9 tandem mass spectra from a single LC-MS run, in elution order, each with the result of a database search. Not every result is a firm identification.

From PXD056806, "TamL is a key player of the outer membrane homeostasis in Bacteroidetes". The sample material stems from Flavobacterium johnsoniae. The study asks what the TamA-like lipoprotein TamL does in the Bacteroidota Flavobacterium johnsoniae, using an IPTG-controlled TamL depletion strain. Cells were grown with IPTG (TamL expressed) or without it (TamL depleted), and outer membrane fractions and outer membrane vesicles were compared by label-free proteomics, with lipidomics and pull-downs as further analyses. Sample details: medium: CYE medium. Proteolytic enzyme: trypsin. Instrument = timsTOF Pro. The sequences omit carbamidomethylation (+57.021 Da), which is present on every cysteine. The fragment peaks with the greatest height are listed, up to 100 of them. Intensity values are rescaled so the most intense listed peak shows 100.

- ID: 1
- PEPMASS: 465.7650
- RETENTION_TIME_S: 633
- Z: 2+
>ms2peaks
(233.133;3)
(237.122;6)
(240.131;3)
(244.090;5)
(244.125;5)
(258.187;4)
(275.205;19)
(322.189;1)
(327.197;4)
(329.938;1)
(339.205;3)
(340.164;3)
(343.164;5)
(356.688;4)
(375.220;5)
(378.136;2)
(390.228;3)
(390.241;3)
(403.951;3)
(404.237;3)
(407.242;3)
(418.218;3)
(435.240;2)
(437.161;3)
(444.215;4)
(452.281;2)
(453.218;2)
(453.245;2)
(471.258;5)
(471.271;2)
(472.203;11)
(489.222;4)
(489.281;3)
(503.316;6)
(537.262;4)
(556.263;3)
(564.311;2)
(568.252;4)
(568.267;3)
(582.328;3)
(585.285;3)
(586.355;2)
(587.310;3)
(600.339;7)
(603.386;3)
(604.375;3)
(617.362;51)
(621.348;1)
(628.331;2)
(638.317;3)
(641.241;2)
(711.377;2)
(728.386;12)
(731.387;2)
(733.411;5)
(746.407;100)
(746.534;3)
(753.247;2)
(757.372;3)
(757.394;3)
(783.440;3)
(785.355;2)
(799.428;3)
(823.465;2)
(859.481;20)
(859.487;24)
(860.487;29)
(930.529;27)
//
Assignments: 275.205 (y_2); 343.164 (int NLD); 390.241 (y_3); 471.258 (int NLDK); 472.203 (int ENLD); 503.316 (y_4); 600.339 (y_5-17); 617.362 (y_5); 638.317 (b_6-18); 728.386 (y_6-18); 746.407 (y_6); 859.487 (y_7); 930.529 (precursor)
Peptide call: ALENLDKK
ID confidence: almost certain

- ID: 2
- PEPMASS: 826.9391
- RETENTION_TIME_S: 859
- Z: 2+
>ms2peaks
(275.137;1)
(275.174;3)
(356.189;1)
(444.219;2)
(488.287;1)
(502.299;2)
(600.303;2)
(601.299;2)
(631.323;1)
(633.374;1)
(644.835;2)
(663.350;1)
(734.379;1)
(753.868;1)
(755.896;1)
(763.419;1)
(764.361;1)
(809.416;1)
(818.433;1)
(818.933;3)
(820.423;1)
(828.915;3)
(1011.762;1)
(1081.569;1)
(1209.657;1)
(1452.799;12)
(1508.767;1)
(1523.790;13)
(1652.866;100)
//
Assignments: 275.174 (y_2); 502.299 (y_4); 600.303 (b_6); 753.868 (b_13^2); 818.433 (precursor-17^2); 1209.657 (y_10); 1452.799 (y_12); 1652.866 (precursor)
Peptide call: AEKDGVYKPYVQQK
ID confidence: highly likely

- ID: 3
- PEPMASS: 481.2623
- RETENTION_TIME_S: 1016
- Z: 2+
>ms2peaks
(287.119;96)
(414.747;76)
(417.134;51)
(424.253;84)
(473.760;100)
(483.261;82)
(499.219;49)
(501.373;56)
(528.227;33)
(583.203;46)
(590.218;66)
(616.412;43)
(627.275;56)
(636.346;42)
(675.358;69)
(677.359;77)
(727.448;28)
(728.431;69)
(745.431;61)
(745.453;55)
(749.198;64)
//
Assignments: 414.747 (y_7-18^2); 501.373 (y_4); 616.412 (y_5); 727.448 (y_6-18); 728.431 (y_6-17); 745.453 (y_6)
Peptide call: DTEDLKIK
ID confidence: highly likely

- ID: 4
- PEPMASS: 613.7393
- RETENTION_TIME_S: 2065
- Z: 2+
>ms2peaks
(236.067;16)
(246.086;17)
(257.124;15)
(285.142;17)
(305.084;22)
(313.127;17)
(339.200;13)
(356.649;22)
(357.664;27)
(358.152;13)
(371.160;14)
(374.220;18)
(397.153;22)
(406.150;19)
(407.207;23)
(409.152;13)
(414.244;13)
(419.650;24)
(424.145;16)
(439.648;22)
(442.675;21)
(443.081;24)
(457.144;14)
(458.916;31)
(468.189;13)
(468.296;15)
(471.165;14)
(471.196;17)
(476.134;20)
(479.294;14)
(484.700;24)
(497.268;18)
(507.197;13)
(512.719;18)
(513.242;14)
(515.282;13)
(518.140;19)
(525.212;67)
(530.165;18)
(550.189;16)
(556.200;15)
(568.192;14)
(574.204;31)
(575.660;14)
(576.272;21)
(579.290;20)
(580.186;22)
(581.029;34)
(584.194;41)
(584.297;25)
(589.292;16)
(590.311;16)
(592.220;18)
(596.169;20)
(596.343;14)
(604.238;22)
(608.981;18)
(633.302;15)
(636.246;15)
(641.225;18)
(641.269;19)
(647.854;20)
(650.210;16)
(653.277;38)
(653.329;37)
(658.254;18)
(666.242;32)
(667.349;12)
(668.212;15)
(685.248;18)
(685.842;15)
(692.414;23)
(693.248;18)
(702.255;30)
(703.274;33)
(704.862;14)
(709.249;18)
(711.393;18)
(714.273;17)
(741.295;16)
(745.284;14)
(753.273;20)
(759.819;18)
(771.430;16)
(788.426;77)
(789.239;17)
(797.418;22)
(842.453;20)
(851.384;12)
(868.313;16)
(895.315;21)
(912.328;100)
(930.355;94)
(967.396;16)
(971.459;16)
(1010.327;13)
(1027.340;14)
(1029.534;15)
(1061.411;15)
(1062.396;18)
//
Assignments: 468.189 (y_5); 525.212 (y_6); 556.200 (b_5-18); 574.204 (b_5); 636.246 (y_7-17); 653.277 (y_7); 685.248 (b_6-17); 702.255 (b_6); 912.328 (b_10-18); 930.355 (b_10); 1061.411 (b_11)
Peptide call: EDNTNQGGGGMF
ID confidence: highly likely

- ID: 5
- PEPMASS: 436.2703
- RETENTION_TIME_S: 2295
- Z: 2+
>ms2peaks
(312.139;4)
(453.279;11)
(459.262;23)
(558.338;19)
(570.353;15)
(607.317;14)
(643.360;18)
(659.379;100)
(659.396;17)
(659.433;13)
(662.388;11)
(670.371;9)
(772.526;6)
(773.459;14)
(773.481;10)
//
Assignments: 459.262 (y_4); 558.338 (y_5); 659.379 (y_6)
Peptide call: VLTVNGLR
ID confidence: highly likely

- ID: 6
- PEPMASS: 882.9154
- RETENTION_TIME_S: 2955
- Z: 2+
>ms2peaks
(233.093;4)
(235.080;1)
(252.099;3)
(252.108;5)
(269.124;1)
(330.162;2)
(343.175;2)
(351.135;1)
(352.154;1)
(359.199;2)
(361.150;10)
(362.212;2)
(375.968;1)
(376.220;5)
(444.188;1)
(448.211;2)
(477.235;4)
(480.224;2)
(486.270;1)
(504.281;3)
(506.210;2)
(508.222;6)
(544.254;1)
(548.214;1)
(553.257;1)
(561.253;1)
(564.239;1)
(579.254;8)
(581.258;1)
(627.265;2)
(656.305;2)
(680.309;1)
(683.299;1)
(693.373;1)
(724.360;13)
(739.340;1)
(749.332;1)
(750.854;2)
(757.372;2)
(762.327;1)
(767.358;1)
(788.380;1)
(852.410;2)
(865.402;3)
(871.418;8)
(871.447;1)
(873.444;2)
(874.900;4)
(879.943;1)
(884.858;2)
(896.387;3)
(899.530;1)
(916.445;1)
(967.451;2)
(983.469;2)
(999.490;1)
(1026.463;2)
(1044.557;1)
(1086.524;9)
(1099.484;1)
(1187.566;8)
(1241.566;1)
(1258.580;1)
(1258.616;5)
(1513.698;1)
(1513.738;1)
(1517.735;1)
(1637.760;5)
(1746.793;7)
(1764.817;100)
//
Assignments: 235.080 (b_2-17); 252.108 (b_2); 448.211 (b_8-18^2); 477.235 (y_4); 739.340 (b_6); 757.372 (y_13^2); 852.410 (y_7); 896.387 (b_8-17); 1026.463 (y_9); 1513.698 (y_13); 1764.817 (precursor)
Peptide call: HNPNYLSSVEFDTNK
ID confidence: highly likely

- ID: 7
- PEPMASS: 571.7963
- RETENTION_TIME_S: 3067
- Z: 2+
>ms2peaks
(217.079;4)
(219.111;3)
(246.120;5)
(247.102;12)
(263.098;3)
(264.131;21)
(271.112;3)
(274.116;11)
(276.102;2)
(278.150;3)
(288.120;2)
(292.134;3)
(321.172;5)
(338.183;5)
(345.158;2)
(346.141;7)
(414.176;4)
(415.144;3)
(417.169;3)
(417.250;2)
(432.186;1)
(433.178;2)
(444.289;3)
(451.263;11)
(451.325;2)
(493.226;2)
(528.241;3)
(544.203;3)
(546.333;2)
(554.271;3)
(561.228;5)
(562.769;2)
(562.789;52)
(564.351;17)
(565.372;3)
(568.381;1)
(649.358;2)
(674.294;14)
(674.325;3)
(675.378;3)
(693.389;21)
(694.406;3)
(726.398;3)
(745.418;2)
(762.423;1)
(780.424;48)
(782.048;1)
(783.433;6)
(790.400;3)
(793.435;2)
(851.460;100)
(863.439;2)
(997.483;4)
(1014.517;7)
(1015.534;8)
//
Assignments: 264.131 (a_2); 274.116 (b_2-18); 292.134 (b_2); 562.789 (precursor-18^2); 649.358 (y_5); 851.460 (y_7); 997.483 (y_8-17); 1014.517 (y_8)
Peptide call: QYTTKLNM(ox)K
ID confidence: more likely than not

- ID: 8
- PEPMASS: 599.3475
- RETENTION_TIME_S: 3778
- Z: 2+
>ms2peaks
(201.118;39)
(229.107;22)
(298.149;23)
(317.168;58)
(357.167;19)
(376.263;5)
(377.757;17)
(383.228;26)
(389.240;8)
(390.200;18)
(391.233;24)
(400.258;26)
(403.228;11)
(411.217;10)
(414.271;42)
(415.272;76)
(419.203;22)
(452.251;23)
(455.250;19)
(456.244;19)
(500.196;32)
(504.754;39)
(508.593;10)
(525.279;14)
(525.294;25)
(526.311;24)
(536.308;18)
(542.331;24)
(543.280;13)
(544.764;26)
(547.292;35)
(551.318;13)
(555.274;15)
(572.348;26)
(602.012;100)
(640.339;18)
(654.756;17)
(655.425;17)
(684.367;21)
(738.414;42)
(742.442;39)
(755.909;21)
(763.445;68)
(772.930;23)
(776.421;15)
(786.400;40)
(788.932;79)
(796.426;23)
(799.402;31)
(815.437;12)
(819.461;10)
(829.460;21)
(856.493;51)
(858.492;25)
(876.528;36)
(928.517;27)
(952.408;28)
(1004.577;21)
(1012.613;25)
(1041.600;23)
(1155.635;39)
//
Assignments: 414.271 (y_4); 456.244 (b_4); 525.294 (y_5-17); 542.331 (y_5); 543.280 (b_5); 655.425 (y_6); 742.442 (y_7); 856.493 (y_8)
Peptide call: DILNSIQPGIK
ID confidence: highly likely

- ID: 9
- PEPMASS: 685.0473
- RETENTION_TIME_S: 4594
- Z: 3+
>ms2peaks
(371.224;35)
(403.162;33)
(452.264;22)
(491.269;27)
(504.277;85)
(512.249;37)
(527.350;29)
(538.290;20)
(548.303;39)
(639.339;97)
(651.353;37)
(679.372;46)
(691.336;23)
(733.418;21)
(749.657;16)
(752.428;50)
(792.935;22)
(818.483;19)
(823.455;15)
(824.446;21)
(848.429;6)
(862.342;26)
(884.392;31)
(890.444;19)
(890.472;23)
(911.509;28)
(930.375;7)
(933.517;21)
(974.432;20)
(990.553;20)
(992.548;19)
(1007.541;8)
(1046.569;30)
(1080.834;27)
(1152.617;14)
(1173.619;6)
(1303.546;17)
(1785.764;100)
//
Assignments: 371.224 (b_3); 504.277 (y_9^2); 538.290 (y_4); 639.339 (y_5); 651.353 (b_13^2); 679.372 (precursor-17^3); 752.428 (y_6); 792.935 (b_16-18^2); 823.455 (y_7); 1007.541 (y_9); 1046.569 (b_10)
Peptide call: LKEIALSGFSPSALTSYIR
ID confidence: highly likely